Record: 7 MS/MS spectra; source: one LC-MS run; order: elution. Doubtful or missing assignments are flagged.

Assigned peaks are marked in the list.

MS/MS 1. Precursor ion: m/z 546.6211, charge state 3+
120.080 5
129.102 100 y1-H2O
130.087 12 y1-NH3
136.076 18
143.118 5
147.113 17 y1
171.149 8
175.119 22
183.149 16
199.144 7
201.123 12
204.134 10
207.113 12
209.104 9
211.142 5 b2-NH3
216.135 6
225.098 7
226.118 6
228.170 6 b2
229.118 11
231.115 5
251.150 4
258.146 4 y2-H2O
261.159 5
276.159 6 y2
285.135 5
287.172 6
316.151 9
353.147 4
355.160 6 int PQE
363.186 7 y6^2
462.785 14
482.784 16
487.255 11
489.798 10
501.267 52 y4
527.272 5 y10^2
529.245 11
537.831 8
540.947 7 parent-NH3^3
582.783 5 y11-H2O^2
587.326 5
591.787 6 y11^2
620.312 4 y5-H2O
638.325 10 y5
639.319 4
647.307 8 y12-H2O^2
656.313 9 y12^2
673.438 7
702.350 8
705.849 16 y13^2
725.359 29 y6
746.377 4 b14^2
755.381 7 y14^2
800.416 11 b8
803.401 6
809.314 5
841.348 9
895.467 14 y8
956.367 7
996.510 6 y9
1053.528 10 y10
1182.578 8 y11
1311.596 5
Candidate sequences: {"KVVEEGTGISHPQEK": "99%"}

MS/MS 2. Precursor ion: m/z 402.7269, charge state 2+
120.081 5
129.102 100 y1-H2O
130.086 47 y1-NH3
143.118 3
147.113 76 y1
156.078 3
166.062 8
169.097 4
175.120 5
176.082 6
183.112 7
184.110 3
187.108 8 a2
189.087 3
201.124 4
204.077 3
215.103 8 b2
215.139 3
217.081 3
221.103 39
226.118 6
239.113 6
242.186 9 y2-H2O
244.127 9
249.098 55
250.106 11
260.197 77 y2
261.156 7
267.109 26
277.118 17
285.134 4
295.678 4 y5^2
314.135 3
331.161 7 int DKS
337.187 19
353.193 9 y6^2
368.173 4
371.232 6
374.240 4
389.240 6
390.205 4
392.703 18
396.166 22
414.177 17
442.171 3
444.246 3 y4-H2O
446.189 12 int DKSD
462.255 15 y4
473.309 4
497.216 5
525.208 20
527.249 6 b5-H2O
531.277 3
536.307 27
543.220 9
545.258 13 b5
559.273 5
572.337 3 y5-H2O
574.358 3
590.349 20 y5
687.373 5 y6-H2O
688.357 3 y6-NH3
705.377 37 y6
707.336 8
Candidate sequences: {"VDKSDLK": "98%"}

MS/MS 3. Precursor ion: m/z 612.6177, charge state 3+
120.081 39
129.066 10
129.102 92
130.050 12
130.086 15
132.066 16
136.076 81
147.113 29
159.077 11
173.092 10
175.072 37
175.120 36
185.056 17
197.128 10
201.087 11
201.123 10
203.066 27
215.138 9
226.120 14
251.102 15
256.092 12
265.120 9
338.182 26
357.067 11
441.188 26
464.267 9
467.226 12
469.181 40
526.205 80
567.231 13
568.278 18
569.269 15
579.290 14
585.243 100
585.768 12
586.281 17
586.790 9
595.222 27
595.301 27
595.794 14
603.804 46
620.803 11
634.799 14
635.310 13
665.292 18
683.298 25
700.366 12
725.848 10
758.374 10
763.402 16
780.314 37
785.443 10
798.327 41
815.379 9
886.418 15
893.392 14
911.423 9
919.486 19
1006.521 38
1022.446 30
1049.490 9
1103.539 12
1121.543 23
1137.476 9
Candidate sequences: unassigned

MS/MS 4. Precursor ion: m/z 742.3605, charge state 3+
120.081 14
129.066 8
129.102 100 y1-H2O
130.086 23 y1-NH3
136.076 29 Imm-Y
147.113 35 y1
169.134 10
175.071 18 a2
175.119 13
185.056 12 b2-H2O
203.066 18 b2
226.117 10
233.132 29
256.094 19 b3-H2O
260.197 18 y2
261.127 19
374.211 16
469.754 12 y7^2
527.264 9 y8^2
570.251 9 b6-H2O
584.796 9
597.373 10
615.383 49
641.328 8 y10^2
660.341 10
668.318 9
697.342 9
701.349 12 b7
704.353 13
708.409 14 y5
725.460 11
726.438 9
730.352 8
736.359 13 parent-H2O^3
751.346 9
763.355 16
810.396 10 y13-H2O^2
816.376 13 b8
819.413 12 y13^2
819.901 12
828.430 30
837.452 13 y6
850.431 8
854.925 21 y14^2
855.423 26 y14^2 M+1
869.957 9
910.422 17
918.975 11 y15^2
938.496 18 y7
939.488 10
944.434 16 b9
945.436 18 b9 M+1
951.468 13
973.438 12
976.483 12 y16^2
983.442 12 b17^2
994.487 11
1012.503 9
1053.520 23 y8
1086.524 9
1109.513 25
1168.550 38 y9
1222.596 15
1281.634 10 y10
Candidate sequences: {"DSAN(deam)KALDQLDDTEYRELK": "99%"}

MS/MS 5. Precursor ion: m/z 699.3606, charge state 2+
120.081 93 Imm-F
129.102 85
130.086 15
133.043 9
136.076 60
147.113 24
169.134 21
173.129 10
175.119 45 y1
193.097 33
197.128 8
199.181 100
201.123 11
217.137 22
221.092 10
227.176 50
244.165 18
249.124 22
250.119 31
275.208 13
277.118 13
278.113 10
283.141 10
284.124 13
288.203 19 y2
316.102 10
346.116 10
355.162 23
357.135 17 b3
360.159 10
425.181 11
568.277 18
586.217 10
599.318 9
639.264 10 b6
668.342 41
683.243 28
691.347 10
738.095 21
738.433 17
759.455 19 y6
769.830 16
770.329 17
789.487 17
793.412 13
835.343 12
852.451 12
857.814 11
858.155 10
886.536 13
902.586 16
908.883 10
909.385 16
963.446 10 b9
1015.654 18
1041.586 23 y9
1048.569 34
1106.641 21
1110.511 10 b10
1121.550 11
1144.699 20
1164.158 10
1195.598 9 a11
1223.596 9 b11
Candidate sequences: {"C(pyrocam)GRPGQPNIFIR": "40%"}

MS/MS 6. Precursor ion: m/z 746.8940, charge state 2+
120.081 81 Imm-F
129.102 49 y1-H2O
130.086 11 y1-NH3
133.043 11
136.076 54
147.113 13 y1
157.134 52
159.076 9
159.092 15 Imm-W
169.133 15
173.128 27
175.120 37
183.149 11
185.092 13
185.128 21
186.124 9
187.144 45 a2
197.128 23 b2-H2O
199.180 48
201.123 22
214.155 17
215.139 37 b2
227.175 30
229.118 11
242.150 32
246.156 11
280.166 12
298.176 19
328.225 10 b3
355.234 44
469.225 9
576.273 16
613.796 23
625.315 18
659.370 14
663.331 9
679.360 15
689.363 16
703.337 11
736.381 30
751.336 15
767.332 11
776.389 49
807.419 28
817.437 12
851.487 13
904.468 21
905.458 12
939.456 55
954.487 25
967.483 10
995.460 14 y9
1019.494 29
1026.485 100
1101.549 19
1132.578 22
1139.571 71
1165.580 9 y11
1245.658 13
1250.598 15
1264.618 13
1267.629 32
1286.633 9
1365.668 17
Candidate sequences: {"TLLAVGGWNFGTQ(deam)K": "20%", "TLLAVGGWN(deam)FGTQK": "15%"}
Same sequence; the site is what is uncertain.

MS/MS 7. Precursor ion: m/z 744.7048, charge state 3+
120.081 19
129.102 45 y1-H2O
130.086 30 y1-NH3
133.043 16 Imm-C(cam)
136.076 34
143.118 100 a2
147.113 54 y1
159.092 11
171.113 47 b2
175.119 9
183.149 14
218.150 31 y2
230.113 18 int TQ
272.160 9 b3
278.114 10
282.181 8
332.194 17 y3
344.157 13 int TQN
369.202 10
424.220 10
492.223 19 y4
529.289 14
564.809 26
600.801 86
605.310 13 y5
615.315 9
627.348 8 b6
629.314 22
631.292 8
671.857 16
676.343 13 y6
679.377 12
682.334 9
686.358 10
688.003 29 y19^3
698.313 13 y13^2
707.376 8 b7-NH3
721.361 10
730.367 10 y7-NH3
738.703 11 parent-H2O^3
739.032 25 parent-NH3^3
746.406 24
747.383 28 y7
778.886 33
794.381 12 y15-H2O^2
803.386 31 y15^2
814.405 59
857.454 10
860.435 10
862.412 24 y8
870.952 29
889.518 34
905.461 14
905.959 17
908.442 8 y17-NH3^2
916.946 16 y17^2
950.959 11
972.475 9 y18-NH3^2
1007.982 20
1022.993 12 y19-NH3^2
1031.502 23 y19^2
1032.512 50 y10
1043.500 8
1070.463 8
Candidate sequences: {"AVTQNLPLPLDGIDAALC(cam)NAK plus a calcium ion in place of two protons (+37.947 Da), site not determined": "90%"}

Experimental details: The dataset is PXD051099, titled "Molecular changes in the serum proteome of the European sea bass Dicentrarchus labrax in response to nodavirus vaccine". This one is from Dicentrarchus labrax. Recorded for this sample: material: blood serum. Protein digestion was performed with trypsin. Recorded on Orbitrap Exploris 480.